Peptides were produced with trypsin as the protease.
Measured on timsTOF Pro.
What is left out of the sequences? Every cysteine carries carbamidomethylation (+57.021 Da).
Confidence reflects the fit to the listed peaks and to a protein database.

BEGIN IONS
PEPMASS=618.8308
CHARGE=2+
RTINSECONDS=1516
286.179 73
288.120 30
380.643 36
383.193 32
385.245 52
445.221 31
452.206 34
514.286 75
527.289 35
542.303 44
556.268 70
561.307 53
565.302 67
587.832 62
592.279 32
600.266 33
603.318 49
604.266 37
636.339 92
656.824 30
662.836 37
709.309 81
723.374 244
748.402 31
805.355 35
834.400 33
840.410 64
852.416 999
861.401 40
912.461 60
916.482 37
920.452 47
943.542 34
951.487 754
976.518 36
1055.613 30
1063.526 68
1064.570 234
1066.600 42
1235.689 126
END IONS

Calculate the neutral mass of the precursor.
1235.647 Da, where the mass equals 2 times (m/z − 1.00728).

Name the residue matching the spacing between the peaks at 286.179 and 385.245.
For a gap of 99.066, the match is valine (V), with residue mass 99.068.

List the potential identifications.
TALVQ[Deamidated]SALMSSK
Assignment confidence: 99%

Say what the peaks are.
b3 at 286.179; internal-Q[Deamidated]SA at 288.120; b4 at 385.245; b5 at 514.286; y5 at 565.302; y6 at 636.339; y7 at 723.374; y8-H2O at 834.400; y8 at 852.416; b9 at 916.482; y9 at 951.487; y10 at 1064.570